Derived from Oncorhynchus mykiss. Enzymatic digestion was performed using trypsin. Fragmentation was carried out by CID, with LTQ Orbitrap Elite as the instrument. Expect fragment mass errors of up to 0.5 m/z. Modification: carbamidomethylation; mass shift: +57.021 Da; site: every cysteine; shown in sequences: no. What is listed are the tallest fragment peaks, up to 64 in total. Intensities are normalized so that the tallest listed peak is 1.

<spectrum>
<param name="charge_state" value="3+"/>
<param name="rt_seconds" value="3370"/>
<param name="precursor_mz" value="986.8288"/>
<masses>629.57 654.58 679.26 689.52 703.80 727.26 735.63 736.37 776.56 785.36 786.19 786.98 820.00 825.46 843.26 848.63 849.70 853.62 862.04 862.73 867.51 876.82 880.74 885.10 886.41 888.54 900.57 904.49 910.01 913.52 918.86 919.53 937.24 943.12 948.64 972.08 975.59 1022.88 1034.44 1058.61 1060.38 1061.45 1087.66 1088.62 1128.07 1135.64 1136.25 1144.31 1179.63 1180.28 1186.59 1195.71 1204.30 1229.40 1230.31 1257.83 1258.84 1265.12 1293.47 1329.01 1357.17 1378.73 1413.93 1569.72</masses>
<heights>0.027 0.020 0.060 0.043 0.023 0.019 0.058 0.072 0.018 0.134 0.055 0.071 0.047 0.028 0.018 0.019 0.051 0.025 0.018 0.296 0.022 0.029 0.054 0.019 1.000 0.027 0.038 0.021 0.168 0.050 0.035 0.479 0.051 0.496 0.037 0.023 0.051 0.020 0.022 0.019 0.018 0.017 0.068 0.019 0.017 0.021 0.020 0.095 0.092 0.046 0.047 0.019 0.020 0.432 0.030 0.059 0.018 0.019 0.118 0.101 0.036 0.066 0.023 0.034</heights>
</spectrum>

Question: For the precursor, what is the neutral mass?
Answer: That works out to 2957.465 Da: (m/z − 1.00728) × 3.

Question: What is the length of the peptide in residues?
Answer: Residue count: 26.

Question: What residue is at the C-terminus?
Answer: Asparagine, written N.

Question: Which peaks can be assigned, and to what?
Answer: 1204.30 -> y22^2+, 679.26 -> b11^2+, 1569.72 -> b13 +LV, 1144.31 -> b19^2+, 1179.63 -> b20^2+ +A, 1229.40 -> b21^2+ +V, 1293.47 -> b22^2+ +Q, 862.73 -> b22^3+, 1329.01 -> b23^2+ +A, 886.41 -> b23^3+, 919.53 -> b24^3+ +V, 1413.93 -> b25^2+ +A, 943.12 -> b25^3+, 785.36 -> y8 or b13^2+

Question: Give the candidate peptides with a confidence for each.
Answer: YCVEHPNCPAELVKPIHELAVQAVAN
Estimated probability: 99%
Runners-up: nothing close